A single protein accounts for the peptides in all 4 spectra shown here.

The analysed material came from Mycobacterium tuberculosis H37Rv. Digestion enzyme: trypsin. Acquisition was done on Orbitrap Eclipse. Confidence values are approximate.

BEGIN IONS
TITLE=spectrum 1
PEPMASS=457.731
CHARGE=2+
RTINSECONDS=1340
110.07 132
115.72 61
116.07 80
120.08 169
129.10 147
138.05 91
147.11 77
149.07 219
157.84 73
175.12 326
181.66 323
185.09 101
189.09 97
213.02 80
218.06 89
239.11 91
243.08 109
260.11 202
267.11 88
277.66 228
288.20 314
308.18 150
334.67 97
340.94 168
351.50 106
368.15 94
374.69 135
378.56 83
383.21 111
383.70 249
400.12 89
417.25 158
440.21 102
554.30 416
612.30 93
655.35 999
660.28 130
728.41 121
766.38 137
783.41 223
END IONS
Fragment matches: y1 +R = 175.12, y2 +I = 288.20, y3 +E = 417.25, y4 +H = 554.30, y4++ = 277.66, y5 +T = 655.35, y6 +Q = 783.41, b2 +MQ = 260.11, y6-NH3 = 766.38, y6-H2O++ = 383.21, y6-NH3++ = 383.70, b2-NH3 = 243.08, internal TH = 239.11, internal HE = 267.11, internal THE = 368.15, H immonium = 110.07
Top candidate: MQTHEIR
Conf.: 0.99

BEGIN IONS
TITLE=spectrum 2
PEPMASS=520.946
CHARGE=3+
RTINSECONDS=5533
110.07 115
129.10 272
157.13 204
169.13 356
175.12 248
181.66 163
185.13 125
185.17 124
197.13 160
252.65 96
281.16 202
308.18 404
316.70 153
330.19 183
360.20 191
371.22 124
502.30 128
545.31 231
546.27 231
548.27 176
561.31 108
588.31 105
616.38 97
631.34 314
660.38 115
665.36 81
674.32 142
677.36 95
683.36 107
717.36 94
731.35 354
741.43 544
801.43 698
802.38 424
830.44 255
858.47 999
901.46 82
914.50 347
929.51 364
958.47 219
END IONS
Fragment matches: y1 +R = 175.12, y3 +GQ = 360.20, y5 +GE = 546.27, y7 +GA = 674.32, y8 +G = 731.35, y9 +A = 802.38, y10 +V = 901.46, y11 +G = 958.47, y12++ +H = 548.27, b2 +VP = 197.13, b7 = 660.38, b8-H2O++ = 371.22, a2 = 169.13, internal PVVAHG = 561.31, H immonium = 110.07
Top candidate: VPVVAHGVAGGAGEGQR
Conf.: 0.99
Probable co-eluting peptide: LAGGIEEVVR (2+, m/z 521.80): b2 = 185.13, y4 = 502.30, y5 = 631.34, y8 = 858.47, y9 = 929.51

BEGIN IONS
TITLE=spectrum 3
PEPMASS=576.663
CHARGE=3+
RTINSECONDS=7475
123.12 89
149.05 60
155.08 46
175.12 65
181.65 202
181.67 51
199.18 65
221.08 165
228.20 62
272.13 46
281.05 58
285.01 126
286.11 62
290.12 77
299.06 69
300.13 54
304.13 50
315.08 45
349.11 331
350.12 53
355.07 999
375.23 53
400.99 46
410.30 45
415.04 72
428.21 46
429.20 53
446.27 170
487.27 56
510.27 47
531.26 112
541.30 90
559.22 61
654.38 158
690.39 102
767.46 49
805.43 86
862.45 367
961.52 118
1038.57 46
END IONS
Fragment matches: y1 +R = 175.12, y3 +TV = 375.23, y4 +A = 446.27, y6 +LM = 690.39, y7 +D = 805.43, y8 +G = 862.45, y9 +V = 961.52, b7 = 654.38, b8 +I = 767.46, b11 +VGD = 1038.57, a2 = 199.18
Top candidate: LLGIDAAIVGDLMATVR
Conf.: 0.99

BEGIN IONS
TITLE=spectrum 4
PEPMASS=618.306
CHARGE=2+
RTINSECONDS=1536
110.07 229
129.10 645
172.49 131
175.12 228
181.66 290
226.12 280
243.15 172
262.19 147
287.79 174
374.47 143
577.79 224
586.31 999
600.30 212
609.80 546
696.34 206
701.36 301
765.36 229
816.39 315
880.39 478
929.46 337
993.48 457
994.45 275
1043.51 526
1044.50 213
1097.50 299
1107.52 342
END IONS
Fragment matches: y1 +R = 175.12, y7 = 765.36, y8 +D = 880.39, y9 +I = 993.48, y10 +N = 1107.52, b2 +KN = 243.15, y7-CH4SO = 701.36, y8-CH4SO = 816.39, b2-NH3 = 226.12, parent-CH4SO++ = 586.31, parent-NH3++ = 609.80
Top candidate: KNIDTGM(ox)GVER
Conf.: 0.99

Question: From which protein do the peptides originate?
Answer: Alanine--tRNA ligase (alaS, P9WFW7).

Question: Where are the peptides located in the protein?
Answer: MQTHEIR (1-7), KNIDTGMGVER (226-236), LLGIDAAIVGDLMATVR (321-337), VPVVAHGVAGGAGEGQR (487-503).

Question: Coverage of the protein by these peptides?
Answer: The protein has 904 residues and they cover 52 of them (6%).